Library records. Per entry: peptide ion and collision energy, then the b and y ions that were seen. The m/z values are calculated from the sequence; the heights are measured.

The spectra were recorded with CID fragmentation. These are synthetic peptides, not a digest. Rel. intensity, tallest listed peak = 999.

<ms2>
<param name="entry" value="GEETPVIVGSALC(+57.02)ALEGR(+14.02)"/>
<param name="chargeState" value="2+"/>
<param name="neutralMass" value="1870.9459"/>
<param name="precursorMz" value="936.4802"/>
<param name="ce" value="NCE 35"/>
<mz_values>375.1987 417.1616 488.2827 495.7555 524.2662 559.3198 613.2828 630.3425 719.3505 726.3668 728.4030 778.9269 825.4352 832.4346 843.4482 882.4567 903.4717 907.9695 969.4888 990.5037 1040.5259 1047.5251 1146.5936 1153.6100 1259.6776 1313.6406 1358.7461 1384.6777 1455.7988 1497.7617 1556.8464 1626.8043 1683.8258</mz_values>
<intensity_values>40 40 30 30 250 70 60 20 230 200 340 120 410 220 20 90 200 50 60 180 70 999 629 120 260 60 20 40 240 70 10 50 10</intensity_values>
<ion>"y3" "b4" "y4" "y9++" "y10++" "y5" "b6" "y12++" "y6" "b7" "y14++" "y15++" "b8" "y7" "y16++" "b9" "y8" "y17++" "b10" "y9" "b11" "y10" "y11" "b12" "y12" "b13" "y13" "b14" "y14" "b15" "y15" "b16" "b17"</ion>
</ms2>

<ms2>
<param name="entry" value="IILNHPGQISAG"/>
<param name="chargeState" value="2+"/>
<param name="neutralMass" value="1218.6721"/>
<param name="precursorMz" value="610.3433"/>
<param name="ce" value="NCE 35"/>
<mz_values>227.1754 234.1084 340.2595 347.1925 383.6957 437.2507 454.3024 475.2511 493.7927 497.2592 532.2725 537.3087 553.8013 572.8273 591.3613 629.3253 688.4141 745.4355 766.3842 873.4941 880.4272 986.5782 993.5112 1073.6102</mz_values>
<intensity_values>263 158 79 79 26 105 105 26 210 657 79 579 184 999 289 289 53 26 184 342 315 789 868 184</intensity_values>
<ion>"b2" "y3" "b3" "y4" "y8++" "b8++" "b4" "y5" "b9++" "y10++" "y6" "b10++" "y11++" "b11++" "b5" "y7" "b6" "b7" "y8" "b8" "y9" "b9" "y10" "b10"</ion>
</ms2>

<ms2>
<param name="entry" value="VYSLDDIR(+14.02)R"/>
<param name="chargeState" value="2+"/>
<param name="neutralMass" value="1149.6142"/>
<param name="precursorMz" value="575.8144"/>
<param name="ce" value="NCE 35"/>
<mz_values>175.1190 263.1390 287.1770 344.6905 345.2357 350.1711 401.2325 444.7485 458.3198 463.2551 488.7585 526.2802 688.3737 693.3090 801.4577 806.3931 888.4897 976.5098</mz_values>
<intensity_values>210 250 559 70 20 240 120 629 999 40 30 330 120 220 50 20 140 519</intensity_values>
<ion>"y1" "b2" "y4++" "y5++" "y2" "b3" "y6++" "y7++" "y3" "b4" "b8++" "y8++" "y5" "b6" "y6" "b7" "y7" "b8"</ion>
</ms2>

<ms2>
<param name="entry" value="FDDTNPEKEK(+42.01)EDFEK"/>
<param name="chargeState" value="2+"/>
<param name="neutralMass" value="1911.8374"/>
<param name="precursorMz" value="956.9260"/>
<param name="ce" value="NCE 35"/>
<mz_values>276.1554 378.1296 423.2238 479.1772 538.2507 547.7719 593.2202 660.8195 667.2933 688.3043 690.2729 717.8410 745.8177 768.3648 819.3156 825.8783 837.3989 883.3918 947.4105 966.4415 1076.4531 1094.5364 1223.5790 1246.5586 1320.6318 1375.6012 1434.6747 1490.6282 1535.7224 1637.6965 1766.7391</mz_values>
<intensity_values>10 50 200 30 160 20 110 200 110 10 10 100 40 559 80 699 210 80 250 140 90 220 50 100 999 150 80 310 10 70 90</intensity_values>
<ion>"y2" "b3" "y3" "b4" "y4" "y8++" "b5" "y10++" "y5" "b11++" "b6" "y11++" "b12++" "y12++" "b7" "y13++" "y6" "y14++" "b8" "y7" "b9" "y8" "y9" "b10" "y10" "b11" "y11" "b12" "y12" "b13" "b14"</ion>
</ms2>

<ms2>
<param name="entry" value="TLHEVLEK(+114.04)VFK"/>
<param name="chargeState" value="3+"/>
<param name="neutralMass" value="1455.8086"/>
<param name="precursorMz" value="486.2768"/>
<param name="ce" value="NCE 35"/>
<mz_values>147.1128 215.1390 290.6581 294.1812 318.1974 347.2001 352.1979 382.7187 393.2496 411.7214 439.2607 481.2405 532.7904 553.3162 580.3090 582.3246 621.8457 635.3875 655.8588 678.3877 693.3930 764.4301 822.4356 877.5142</mz_values>
<intensity_values>60 100 30 380 100 70 80 100 260 70 100 10 250 50 290 320 999 320 320 40 180 250 210 20</intensity_values>
<ion>"y1" "b2" "b5++" "y2" "y4++" "b6++" "b3" "y5++" "y3" "b7++" "y6++" "b4" "b8++" "y8++" "b5" "b9++" "y9++" "y4" "b10++" "y10++" "b6" "y5" "b7" "y6"</ion>
</ms2>

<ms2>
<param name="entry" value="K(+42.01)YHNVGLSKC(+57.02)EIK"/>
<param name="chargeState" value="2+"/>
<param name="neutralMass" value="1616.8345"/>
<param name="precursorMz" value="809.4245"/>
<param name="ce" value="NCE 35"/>
<mz_values>260.1969 334.1761 371.1876 389.2395 427.7296 467.7549 471.2350 517.2892 549.2701 574.3106 585.2780 615.3084 642.8401 677.3651 679.8297 684.3464 724.3718 736.3718 741.3679 764.3971 854.4519 877.4811 934.5026 941.4839 1033.5710 1069.5789 1147.6140 1229.6095 1284.6729 1358.6521 1447.7362 1471.7362</mz_values>
<intensity_values>110 90 60 40 60 20 250 20 280 70 350 60 779 160 460 749 150 859 150 629 579 120 999 220 410 210 500 20 260 250 10 70</intensity_values>
<ion>"y2" "b2" "b6++" "y3" "b7++" "y8++" "b3" "y9++" "y4" "y10++" "b4" "b10++" "y11++" "y5" "b11++" "b5" "y12++" "b12++" "b6" "y6" "b7" "y7" "y8" "b8" "y9" "b9" "y10" "b10" "y11" "b11" "y12" "b12"</ion>
</ms2>

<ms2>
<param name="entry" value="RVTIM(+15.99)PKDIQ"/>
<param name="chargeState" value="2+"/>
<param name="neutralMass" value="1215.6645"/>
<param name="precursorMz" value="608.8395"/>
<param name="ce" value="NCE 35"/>
<mz_values>256.1768 260.1605 309.1756 357.2245 357.7020 421.7495 430.7310 470.3085 479.2629 503.2824 535.8050 600.3351 617.3439 714.3967 747.3705 842.4917 957.5186 1070.6027</mz_values>
<intensity_values>30 20 20 70 30 20 10 430 539 30 519 599 999 30 30 130 90 40</intensity_values>
<ion>"b2" "y2" "b5++" "b3" "b6++" "b7++" "y7++" "b4" "b8++" "y4" "b9++" "y5" "b5" "b6" "y6" "b7" "b8" "b9"</ion>
</ms2>

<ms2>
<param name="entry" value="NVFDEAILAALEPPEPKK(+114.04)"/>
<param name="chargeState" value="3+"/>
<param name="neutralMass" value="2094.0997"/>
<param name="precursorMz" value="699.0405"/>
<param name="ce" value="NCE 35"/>
<mz_values>214.1186 361.1870 405.2294 486.3035 745.9325 809.4516 810.4538 867.9673 938.4942 941.5015 1044.5360</mz_values>
<intensity_values>10 10 50 20 10 90 40 40 20 999 10</intensity_values>
<ion>"b2" "b3" "y6++" "y3" "y13++" "y6" "y14++" "y15++" "y7" "y16++" "b10"</ion>
</ms2>

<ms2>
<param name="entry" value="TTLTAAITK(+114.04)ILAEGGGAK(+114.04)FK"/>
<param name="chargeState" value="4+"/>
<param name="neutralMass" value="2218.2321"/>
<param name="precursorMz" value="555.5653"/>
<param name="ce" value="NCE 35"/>
<mz_values>203.1026 268.6632 294.1812 332.6925 361.2032 389.7140 417.2344 454.2352 482.9403 488.2715 489.7538 508.2928 516.6229 536.3191 546.2958 559.3086 564.8348 577.9966 601.6756 602.8379 607.3562 621.3768 635.3582 642.6934 656.8954 664.3777 672.3926 673.0529 691.7161 706.7354 721.3992 723.9068 774.4307 778.4206 830.9727 866.4912 902.0098 907.4632 952.5336 978.5003</mz_values>
<intensity_values>60 10 40 30 40 110 10 40 30 20 120 20 130 130 260 10 10 20 70 110 30 20 170 10 10 60 40 999 10 40 40 40 180 70 30 30 50 10 20 10</intensity_values>
<ion>"b2" "y3++" "y2" "y5++" "y6++" "y7++" "b4" "y8++" "y12+++" "b5" "y9++" "b9++" "y13+++" "y3" "y10++" "b6" "b10++" "y15+++" "y16+++" "y11++" "y4" "b11++" "y17+++" "b18+++" "b12++" "y5" "b7" "y18+++" "b19+++" "y19+++" "y6" "y12++" "y13++" "y7" "y14++" "y15++" "y16++" "y8" "y17++" "y9"</ion>
</ms2>

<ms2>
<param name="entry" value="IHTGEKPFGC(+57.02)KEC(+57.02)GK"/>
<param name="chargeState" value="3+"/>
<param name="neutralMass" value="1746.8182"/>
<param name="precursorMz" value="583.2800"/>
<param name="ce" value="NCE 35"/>
<mz_values>251.1503 352.1979 364.1649 493.2075 538.2620 541.7415 605.7890 621.3025 692.8375 698.8210 749.3448 781.3331 801.3636 817.8743 838.3546 1082.4757</mz_values>
<intensity_values>220 20 30 20 10 80 40 10 20 260 999 10 60 10 20 40</intensity_values>
<ion>"b2" "b3" "y3" "y4" "b5" "y9++" "y10++" "y5" "b12++" "y12++" "y13++" "y6" "b14++" "y14++" "y7" "y9"</ion>
</ms2>

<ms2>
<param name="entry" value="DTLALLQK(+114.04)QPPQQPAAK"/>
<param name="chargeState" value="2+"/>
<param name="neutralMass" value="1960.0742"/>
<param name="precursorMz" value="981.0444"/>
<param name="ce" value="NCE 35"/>
<mz_values>386.2398 401.2031 482.7642 499.2875 514.2984 611.8431 627.3712 642.3569 724.3988 739.4097 755.4298 780.9465 816.4650 836.4625 836.9545 873.0071 907.9916 923.5309 964.5211 997.5677 1125.6262 1206.6589 1222.6790 1334.7175 1447.8016 1560.8856 1575.8489</mz_values>
<intensity_values>90 30 20 30 80 60 90 10 10 60 50 20 20 999 390 20 20 50 70 50 240 120 20 70 70 10 70</intensity_values>
<ion>"y4" "b4" "y9++" "b8++" "y5" "b10++" "b6" "y6" "b12++" "y7" "b7" "y13++" "y14++" "y8" "b14++" "y15++" "b16++" "y16++" "y9" "b8" "b9" "y10" "b10" "y11" "y12" "y13" "b13"</ion>
</ms2>

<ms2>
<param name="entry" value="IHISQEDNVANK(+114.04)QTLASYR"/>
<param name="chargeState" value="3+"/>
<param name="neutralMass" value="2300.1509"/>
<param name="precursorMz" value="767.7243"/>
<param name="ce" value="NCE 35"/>
<mz_values>251.1503 338.1823 354.6874 364.2343 412.2009 419.7245 425.2143 451.2664 469.2223 496.2514 518.7565 540.7935 554.2751 579.3250 597.8149 609.3355 611.2966 633.3335 682.8677 708.3675 710.3832 732.3655 739.8892 796.3948 797.4026 823.3945 838.4418 846.9186 861.9239 903.4607 925.9532 937.4374 938.9792 969.4692 982.4952 1026.0112 1036.5059 1064.0269 1080.5796 1094.5406 1107.5430 1194.6226 1221.5858 1265.6597 1364.7280 1478.7710 1876.9512</mz_values>
<intensity_values>433 122 22 411 22 11 400 67 55 622 89 266 22 67 333 422 44 355 111 122 777 266 266 144 144 200 866 111 111 255 89 189 200 955 89 999 411 44 144 22 311 244 144 244 22 22 11</intensity_values>
<ion>"b2" "y2" "b6++" "b3" "b7++" "y7++" "y3" "b4" "b8++" "y4" "b9++" "y8++" "b10++" "b5" "y9++" "y5" "b11++" "y10++" "y11++" "b6" "y6" "b12++" "y12++" "b13++" "y13++" "b7" "y7" "b14++" "y14++" "b15++" "y15++" "b8" "b16++" "y16++" "b17++" "y17++" "b9" "b18++" "y8" "y18++" "b10" "y9" "b11" "y10" "y11" "y12" "b16"</ion>
</ms2>

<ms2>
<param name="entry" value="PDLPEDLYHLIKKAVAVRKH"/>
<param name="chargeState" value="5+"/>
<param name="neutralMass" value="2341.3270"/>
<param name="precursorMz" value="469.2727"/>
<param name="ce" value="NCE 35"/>
<mz_values>156.0768 213.0870 303.5311 326.1711 346.2295 355.2270 383.9241 390.7456 421.6188 423.2238 440.2728 454.7931 518.8405 521.6596 539.3412 540.7535 545.3031 552.2664 559.3542 575.3826 578.3259 597.6966 610.3784 631.9246 635.0278 640.7108 653.8375 667.2933 673.0617 700.4540 709.4468 710.7564 717.8850 780.3774 781.9325 781.9857</mz_values>
<intensity_values>98 109 65 109 33 22 22 87 98 109 43 271 33 999 33 358 43 380 337 76 22 391 65 130 76 98 22 228 304 22 22 22 22 54 33 22</intensity_values>
<ion>"y1" "b2" "y8+++" "b3" "y9+++" "y6++" "y10+++" "y7++" "y11+++" "b4" "y3" "y8++" "y9++" "y13+++" "y4" "b9++" "b14+++" "b5" "y14+++" "y10++" "b15+++" "y15+++" "y5" "y11++" "b17+++" "y16+++" "b11++" "b6" "y17+++" "y12++" "y6" "y18+++" "b12++" "b7" "b13++" "y13++"</ion>
</ms2>